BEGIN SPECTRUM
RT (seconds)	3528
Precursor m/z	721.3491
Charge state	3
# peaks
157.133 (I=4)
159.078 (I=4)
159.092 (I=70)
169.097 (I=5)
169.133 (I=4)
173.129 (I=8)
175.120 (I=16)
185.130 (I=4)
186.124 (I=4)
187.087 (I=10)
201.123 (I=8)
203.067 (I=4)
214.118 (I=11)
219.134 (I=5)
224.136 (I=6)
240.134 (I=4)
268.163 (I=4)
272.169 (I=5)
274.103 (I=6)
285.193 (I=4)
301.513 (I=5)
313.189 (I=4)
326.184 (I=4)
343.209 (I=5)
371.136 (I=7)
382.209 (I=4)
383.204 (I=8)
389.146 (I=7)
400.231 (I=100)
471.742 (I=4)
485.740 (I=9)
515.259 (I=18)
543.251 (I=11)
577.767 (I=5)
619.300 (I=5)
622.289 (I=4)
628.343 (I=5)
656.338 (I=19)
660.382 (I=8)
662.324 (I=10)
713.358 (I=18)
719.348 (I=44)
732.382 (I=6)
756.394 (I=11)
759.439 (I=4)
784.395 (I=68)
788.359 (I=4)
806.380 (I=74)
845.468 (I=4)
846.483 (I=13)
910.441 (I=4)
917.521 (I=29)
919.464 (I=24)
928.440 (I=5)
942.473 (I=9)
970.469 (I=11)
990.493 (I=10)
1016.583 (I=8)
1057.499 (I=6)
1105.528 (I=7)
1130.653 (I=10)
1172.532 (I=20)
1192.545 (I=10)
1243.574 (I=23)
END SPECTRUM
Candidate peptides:
* DREAALGAWSDALSGFDGPAR [almost certain, 99%]
Formula: C93H140N28O32
Theoretical neutral mass: 2161.0188 Da
Intensity explained: 77%
Bond coverage: 15 of 20
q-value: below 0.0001
Precursor neutral mass: 2161.025 Da
Residues whose order the peaks leave open: D1-A5, P19-A20
Fragment assignments: int(AL-CO) 157.133, imm(W) 159.092, int(PA) 169.097, int(LS-CO) 173.129, y1 175.120, int(AL) 185.130, int(LS) 201.123, int(SD) 203.067, int(SDA) 274.103, int(AALG) 313.189, y3-NH3 326.184, y3 343.209, int(WSD-H2O) 371.136, y4-NH3 383.204, int(WSD) 389.146, y4 400.231, b9²⁺ 485.740, y5 515.259, b5 543.251, b11-H2O²⁺ 577.767, b12²⁺ 622.289, a6 628.343, b6 656.338, y6 662.324, b7 713.358, y7 719.348, b8 784.395, y8 806.380, y9 919.464, a9 942.473, b9 970.469, y10 990.493, b10 1057.499, y11 1105.528, b11 1172.532, b12 1243.574

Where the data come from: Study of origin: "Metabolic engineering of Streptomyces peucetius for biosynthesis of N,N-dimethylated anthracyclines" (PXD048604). The sample derives from Streptomyces peucetius subsp. caesius. The protein sample was treated with trypsin for digestion. The spectra come from Q Exactive HF, and fragmentation was by HCD.